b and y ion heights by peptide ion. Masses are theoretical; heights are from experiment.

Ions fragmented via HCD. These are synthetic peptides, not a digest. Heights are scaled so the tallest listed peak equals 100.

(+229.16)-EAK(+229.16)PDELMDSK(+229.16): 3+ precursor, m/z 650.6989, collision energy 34
359.2128 8 b1
376.2757 4 y1
394.2575 19 b3(2+)
430.2499 4 b2
463.3078 36 y2
500.2974 100 b5(2+)
564.8187 23 b6(2+)
578.3347 11 y3
621.3607 17 b7(2+)
686.8810 10 b8(2+)
709.3752 13 y4
744.3944 33 b9(2+)
760.9233 3 y9(2+)
787.9105 2 b10(2+)
796.4419 9 y10(2+)
822.4592 7 y5
951.5018 24 y6
999.5875 1 b5
1163.5815 10 y8

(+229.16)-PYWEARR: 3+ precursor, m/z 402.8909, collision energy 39
166.1137 2 y2(2+)
175.1190 100 y1
201.6322 91 y3(2+)
266.1535 3 y4(2+)
327.2230 6 b1
331.2201 4 y2
359.1932 8 y5(2+)
402.2572 16 y3
440.7249 9 y6(2+)
490.2863 74 b2
531.2997 10 y4
676.3656 15 b3
717.3791 6 y5
805.4082 10 b4
880.4424 4 y6

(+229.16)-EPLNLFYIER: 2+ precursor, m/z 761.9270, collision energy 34
175.1190 42 y1
304.1616 3 y2
359.2128 100 b1
417.2456 3 y3
456.2656 4 b2
569.3496 5 b3
580.3090 5 y4
582.8242 1 y9(2+)
683.3926 17 b4
727.3774 6 y5
796.4766 22 b5
840.4614 4 y6
943.5450 16 b6
954.5043 6 y7
1067.5884 4 y8
1106.6084 10 b7
1164.6411 60 y9
1219.6924 3 b8
1348.7350 7 b9

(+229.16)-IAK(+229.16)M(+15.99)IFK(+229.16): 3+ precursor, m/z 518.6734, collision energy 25
343.2543 58 b1
376.2757 28 y1
386.2783 47 b3(2+)
414.2914 18 b2
459.7960 28 b4(2+)
516.3380 64 b5(2+)
523.3442 55 y2
570.8644 23 y5(2+)
589.8722 17 b6(2+)
606.3829 100 y6(2+)
636.4282 23 y3
783.4636 9 y4

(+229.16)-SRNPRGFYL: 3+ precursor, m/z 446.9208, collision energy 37
132.1019 90 y1
237.1553 100 b2(2+)
294.1768 62 b3(2+)
295.1652 38 y2
317.2022 10 b1
328.1818 10 y5(2+)
342.7032 10 b4(2+)
420.7537 10 b5(2+)
449.2644 19 b6(2+)
473.3033 10 b2
511.7802 5 y8(2+)
522.7986 33 b7(2+)
604.3303 5 b8(2+)
684.3990 10 b4
752.4090 38 y6
866.4519 19 y7

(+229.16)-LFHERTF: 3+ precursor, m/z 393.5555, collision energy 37
166.0863 7 y1
267.1339 7 y2
314.1944 7 b3(2+)
343.2543 100 b1
345.1719 12 y5(2+)
378.7157 3 b4(2+)
418.7061 1 y6(2+)
423.2350 14 y3
490.3227 53 b2
552.2776 39 y4
627.3816 4 b3
689.3365 16 y5
756.4242 1 b4
836.4050 2 y6

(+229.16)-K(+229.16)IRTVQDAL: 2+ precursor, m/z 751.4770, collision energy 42
132.1019 7 y1
203.1390 4 y2
446.2245 2 y4
479.3341 3 b4(2+)
528.8683 13 b5(2+)
587.4281 16 b1
592.8976 16 b6(2+)
650.4111 100 b7(2+)
685.9296 7 b8(2+)
700.5121 6 b2
802.4418 4 y7
915.5258 4 y8
1056.7294 1 b5
1299.8149 3 b7

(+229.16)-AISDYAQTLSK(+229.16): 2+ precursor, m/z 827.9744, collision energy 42
301.2073 100 b1
376.2757 36 y1
414.2914 34 b2
463.3078 46 y2
501.3234 16 b3
576.3918 17 y3
616.3503 100 b4
677.4395 16 y4
779.4137 25 b5
805.4981 8 y5
850.4508 20 b6
876.5352 7 y6
978.5094 12 b7
1039.5985 5 y7
1079.5570 4 b8
1154.6255 1 y8
1192.6411 2 b9
1241.6575 3 y9